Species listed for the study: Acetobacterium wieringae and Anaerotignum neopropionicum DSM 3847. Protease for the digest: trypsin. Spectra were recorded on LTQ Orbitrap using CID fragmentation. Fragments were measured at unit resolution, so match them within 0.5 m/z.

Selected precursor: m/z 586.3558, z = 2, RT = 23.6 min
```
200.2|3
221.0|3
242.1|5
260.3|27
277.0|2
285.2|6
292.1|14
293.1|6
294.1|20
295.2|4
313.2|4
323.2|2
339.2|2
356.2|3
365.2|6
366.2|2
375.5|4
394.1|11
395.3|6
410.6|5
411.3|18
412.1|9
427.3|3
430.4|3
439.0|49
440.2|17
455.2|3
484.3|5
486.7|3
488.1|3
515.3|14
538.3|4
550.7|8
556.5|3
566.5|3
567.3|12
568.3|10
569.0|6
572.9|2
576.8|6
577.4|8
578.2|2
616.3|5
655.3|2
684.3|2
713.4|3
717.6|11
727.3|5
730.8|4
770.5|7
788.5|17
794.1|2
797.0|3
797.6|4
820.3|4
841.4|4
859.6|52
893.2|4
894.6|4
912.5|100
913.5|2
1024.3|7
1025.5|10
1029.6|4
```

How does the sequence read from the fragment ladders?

Neutral mass 1170.697 Da (precursor m/z 586.3558, 2+).

y series, C-terminal residue first, counted from water plus a proton (19.018):
y2 260.3: +241.3 = possibly K/Q + L/I
y(n) 616.3: +356.0 = a gap of unknown composition
y(n) 717.6: +101.3 = T
y(n) 788.5: +70.9 = A
y(n) 859.6: +71.1 = A
y(n) 1029.6: +170.0 = possibly A + V, or G + L/I
From the final y ion to the whole peptide (MH+): 142.1 = tentatively A + A

b series read N-terminus first; origin at a proton (1.007):
b(n) 200.2: +199.2 = possibly A + K/Q
b(n) 313.2: +113.0 = L/I
b(n) 455.2: +142.0 = tentatively A + A
b(n) 797.6: +342.4 = possibly R + W
b(n) 912.5: +114.9 = D
b(n) 1025.5: +113.0 = L/I
How far from the last b ion to MH+ minus water? 128.2 = K/Q

b 200.2 plus y 1029.6 differs from the neutral mass plus two protons by 57.1 = G
b 797.6 plus y 616.3 differs from the neutral mass plus two protons by 241.2 = possibly K/Q + L/I

Combined: (142.1 Da)GLAAT(241.2 Da)DL(K/Q). These steps give only the mass of each gap. Mass does not tell L from I, so L stands for either.

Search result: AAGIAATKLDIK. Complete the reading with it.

142.1: AA, 142.074 by calculation
241.2: KL, 241.179 by calculation
Whole peptide: calculated 1170.697 Da, measured 1170.697.

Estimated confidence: 0.99
Fragment assignments: b3 at 200.2, y2 at 260.3, a4 at 285.2, b4 at 313.2, a5 at 356.2, a6 at 427.3, y8²⁺ at 430.4, b6 at 455.2, y10²⁺ at 515.3, b7-H2O at 538.3, y5 at 616.3, y6 at 717.6, y7-H2O at 770.5, y7 at 788.5, b9 at 797.6, y8-H2O at 841.4, y8 at 859.6, b10-H2O at 894.6, b10 at 912.5, b10 isotope at 913.5, b11 at 1025.5, y10 at 1029.6